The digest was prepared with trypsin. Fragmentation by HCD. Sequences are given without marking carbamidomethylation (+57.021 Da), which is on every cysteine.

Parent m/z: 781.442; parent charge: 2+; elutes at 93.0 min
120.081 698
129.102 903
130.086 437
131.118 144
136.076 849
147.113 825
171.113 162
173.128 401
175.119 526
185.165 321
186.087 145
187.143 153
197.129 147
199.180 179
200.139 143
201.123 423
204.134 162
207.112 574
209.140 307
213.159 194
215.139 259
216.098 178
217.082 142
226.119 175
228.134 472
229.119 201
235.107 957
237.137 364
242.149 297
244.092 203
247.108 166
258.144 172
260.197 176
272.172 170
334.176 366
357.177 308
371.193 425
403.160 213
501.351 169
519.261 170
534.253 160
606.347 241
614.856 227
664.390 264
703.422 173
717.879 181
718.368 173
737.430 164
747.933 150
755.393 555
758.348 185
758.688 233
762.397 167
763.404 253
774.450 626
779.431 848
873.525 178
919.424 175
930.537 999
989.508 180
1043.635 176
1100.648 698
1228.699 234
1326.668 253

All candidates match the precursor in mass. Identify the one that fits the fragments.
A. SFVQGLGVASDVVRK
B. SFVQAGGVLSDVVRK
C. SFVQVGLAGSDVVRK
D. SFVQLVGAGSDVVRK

The answer is A.

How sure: 0.99
Labelled peaks: 147.113 [y1], 501.351 [y4], 703.422 [y6], 774.450 [y7], 873.525 [y8], 930.537 [y9], 1043.635 [y10], 1100.648 [y11], 1228.699 [y12], 614.856 [y12^2+], 664.390 [y13^2+], 235.107 [b2], 334.176 [b3], 519.261 [b5], 129.102 [y1-18], 130.086 [y1-17], 606.347 [y12-17^2+], 207.112 [a2], 228.134 [int GLG], 258.144 [int VAS], 120.081 [imm. F]